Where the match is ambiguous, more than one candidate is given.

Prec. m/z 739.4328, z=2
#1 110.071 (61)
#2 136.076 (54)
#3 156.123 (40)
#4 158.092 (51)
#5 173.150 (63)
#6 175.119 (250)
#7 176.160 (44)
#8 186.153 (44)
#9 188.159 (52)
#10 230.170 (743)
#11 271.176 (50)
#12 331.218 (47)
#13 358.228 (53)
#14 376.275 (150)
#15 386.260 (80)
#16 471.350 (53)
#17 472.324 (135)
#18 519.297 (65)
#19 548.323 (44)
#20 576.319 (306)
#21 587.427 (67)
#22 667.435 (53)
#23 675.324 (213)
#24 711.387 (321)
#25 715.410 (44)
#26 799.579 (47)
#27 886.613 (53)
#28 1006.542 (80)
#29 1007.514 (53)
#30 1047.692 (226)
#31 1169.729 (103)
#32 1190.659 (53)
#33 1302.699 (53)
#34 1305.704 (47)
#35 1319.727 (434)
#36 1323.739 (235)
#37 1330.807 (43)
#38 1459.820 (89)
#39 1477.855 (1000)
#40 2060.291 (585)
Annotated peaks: y1 175.119 | y4 472.324 | y6 715.410 | y8 1007.514 | b2 471.350 | b6 1006.542 | b8 1190.659 | y1-NH3 158.092 | y2-NH3 271.176 | precursor 1477.855 | imm(Y) 136.076 | intact tag 230.170
Call: LK(+229.16)YENELALR
How sure: 0.85
Also possible: other 0.15
Error: +0.5 ppm; Matched intensity: 42%; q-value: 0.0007; Precursor neutral mass: 1476.851 Da

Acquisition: The sample under study is from Homo sapiens. Conditions of this sample: material: esophageal biopsy; multiplexed: Barrett's esophagus, paired adjacent normal and non-Barrett's control biopsies. Digestion protease: trypsin. Acquisition instrument: Q Exactive HF-X. Multiply charged fragments may be listed at their singly charged m/z, since the data were charge-deconvoluted.